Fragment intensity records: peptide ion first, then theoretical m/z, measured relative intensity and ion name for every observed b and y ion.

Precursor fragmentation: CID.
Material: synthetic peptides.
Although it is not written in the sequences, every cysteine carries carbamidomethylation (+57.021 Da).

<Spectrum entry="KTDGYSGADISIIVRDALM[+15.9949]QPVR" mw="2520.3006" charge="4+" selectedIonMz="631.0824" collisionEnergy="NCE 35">
<mass>323.671 371.240 380.213 438.583 448.193 473.245 476.278 499.299 504.735 526.282 542.984 548.251 551.295 564.625 565.262 581.326 588.304 600.830 604.793 605.005 646.334 652.294 653.023 657.372 661.335 675.010 709.315 710.870 713.914 717.697 726.384 750.047 757.430 759.418 780.352 783.070 788.920 798.409 813.972 846.434 871.485 881.952 895.379 935.514 938.494 945.482 1008.463 1012.012 1076.041 1095.495 1208.579</mass>
<rel_int>3 9 3 1 3 1 3 9 11 3 5 14 12 7 7 5 6 27 7 8 10 7 3 100 11 7 2 3 38 4 1 4 73 8 3 3 3 4 5 13 7 27 13 2 14 1 6 1 2 4 2</rel_int>
<annotation>"y5(2+)" "y3" "y6(2+)" "y11(3+)" "b9(2+)" "y8(2+)" "y12(3+)" "y4" "b10(2+)" "b15(3+)" "y14(3+)" "b11(2+)" "y9(2+)" "b16(3+)" "b5" "y15(3+)" "b17(3+)" "y10(2+)" "b12(2+)" "y16(3+)" "y5" "b6" "y18(3+)" "y11(2+)" "b13(2+)" "b19(3+)" "b7" "b14(2+)" "y12(2+)" "b20(3+)" "y20(3+)" "b21(3+)" "y13(2+)" "y6" "b8" "b22(3+)" "b15(2+)" "y22(3+)" "y14(2+)" "b16(2+)" "y15(2+)" "b17(2+)" "b9" "y17(2+)" "b18(2+)" "y8" "b10" "b19(2+)" "b20(2+)" "b11" "b12"</annotation>
</Spectrum>

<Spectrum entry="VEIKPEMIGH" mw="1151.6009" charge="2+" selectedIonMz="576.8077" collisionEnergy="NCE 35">
<mass>213.098 229.118 326.182 342.202 406.210 457.223 462.752 470.297 470.762 499.273 527.273 567.350 586.265 683.318 696.393 811.413 827.433 924.497 940.517 997.539 1053.540</mass>
<rel_int>10 21 4 10 7 5 68 2 3 1 8 33 1 100 4 22 6 22 19 25 1</rel_int>
<annotation>"y2" "b2" "y3" "b3" "y7(2+)" "y4" "y8(2+)" "b4" "b8(2+)" "b9(2+)" "y9(2+)" "b5" "y5" "y6" "b6" "y7" "b7" "y8" "b8" "b9" "y9"</annotation>
</Spectrum>

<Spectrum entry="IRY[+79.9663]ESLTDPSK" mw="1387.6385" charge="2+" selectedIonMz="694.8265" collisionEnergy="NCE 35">
<mass>234.145 331.198 446.225 529.731 547.272 642.265 660.356 729.297 747.388 842.381 943.428 1058.455 1119.461 1242.540</mass>
<rel_int>3 43 2 2 3 4 2 1 3 4 2 100 1 1</rel_int>
<annotation>"y2" "y3" "y4" "b8(2+)" "y5" "b4" "y6" "b5" "y7" "b6" "b7" "b8" "y9" "b10"</annotation>
</Spectrum>

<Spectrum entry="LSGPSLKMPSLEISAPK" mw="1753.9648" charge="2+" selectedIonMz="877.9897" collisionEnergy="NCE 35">
<mass>315.203 355.198 402.235 407.728 422.742 442.230 471.269 499.771 515.319 555.314 556.313 600.836 620.834 644.361 657.378 677.376 683.409 700.895 720.892 749.421 756.411 757.445 777.932 804.937 814.449 821.448 844.477 911.502 941.530 998.534 1072.571 1111.618 1200.666 1240.661 1313.750 1353.745 1400.782 1440.777 1511.814 1554.856 1608.867</mass>
<rel_int>6 4 11 2 3 7 3 1 13 13 6 11 4 6 3 2 13 4 4 21 4 3 47 5 43 20 4 2 100 3 77 5 55 16 10 14 5 5 52 2 2</rel_int>
<annotation>"y3" "b4" "y4" "b8(2+)" "y8(2+)" "b5" "y9(2+)" "b10(2+)" "y5" "b6" "b11(2+)" "y11(2+)" "b12(2+)" "y6" "y12(2+)" "b13(2+)" "b7" "y13(2+)" "b14(2+)" "y14(2+)" "b15(2+)" "y7" "y15(2+)" "b16(2+)" "b8" "y16(2+)" "y8" "b9" "y9" "b10" "y10" "b11" "y11" "b12" "y12" "b13" "y13" "b14" "b15" "y15" "b16"</annotation>
</Spectrum>

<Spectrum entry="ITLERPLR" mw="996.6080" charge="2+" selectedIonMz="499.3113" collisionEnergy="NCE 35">
<mass>175.119 215.139 271.182 288.203 328.223 335.703 385.256 392.245 412.255 442.769 457.266 541.357 613.367 670.399 710.420 783.484 823.504 884.531</mass>
<rel_int>59 27 100 18 5 7 77 23 7 50 9 20 39 9 2 7 57 5</rel_int>
<annotation>"y1" "b2" "y4(2+)" "y2" "b3" "y5(2+)" "y3" "y6(2+)" "b7(2+)" "y7(2+)" "b4" "y4" "b5" "y5" "b6" "y6" "b7" "y7"</annotation>
</Spectrum>

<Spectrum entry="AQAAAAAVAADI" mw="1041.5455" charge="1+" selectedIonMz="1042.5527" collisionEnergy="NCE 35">
<mass>484.251 555.289 559.309 630.346 654.357 701.383 725.394 796.431 843.457 911.458</mass>
<rel_int>6 15 2 2 56 1 60 97 2 100</rel_int>
<annotation>"b6" "b7" "y6" "y7" "b8" "y8" "b9" "b10" "y10" "b11"</annotation>
</Spectrum>

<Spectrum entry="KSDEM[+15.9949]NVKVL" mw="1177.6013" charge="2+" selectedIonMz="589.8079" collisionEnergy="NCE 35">
<mass>216.134 231.170 331.161 359.265 360.210 361.145 424.731 458.334 460.204 474.726 524.261 572.377 719.412 721.282 820.351 848.455 948.445 963.482 1047.514 1050.514</mass>
<rel_int>1 7 4 7 1 1 12 5 3 7 100 18 3 4 43 4 31 2 1 11</rel_int>
<annotation>"b2" "y2" "b3" "y3" "y6(2+)" "b6(2+)" "y7(2+)" "y4" "b4" "b8(2+)" "b9(2+)" "y5" "y6" "b6" "b7" "y7" "b8" "y8" "b9" "y9"</annotation>
</Spectrum>

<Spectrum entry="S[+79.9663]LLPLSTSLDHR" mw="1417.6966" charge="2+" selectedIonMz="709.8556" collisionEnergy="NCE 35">
<mass>281.090 312.178 394.174 408.204 427.205 513.272 540.289 569.814 604.311 626.356 627.321 691.343 728.369 815.401 928.485 1025.537 1107.533</mass>
<rel_int>4 18 27 1 3 100 2 28 1 7 10 7 7 14 3 76 2</rel_int>
<annotation>"b2" "y2" "b3" "y7(2+)" "y3" "y9(2+)" "y4" "y10(2+)" "b5" "y11(2+)" "y5" "b6" "y6" "y7" "y8" "y9" "b10"</annotation>
</Spectrum>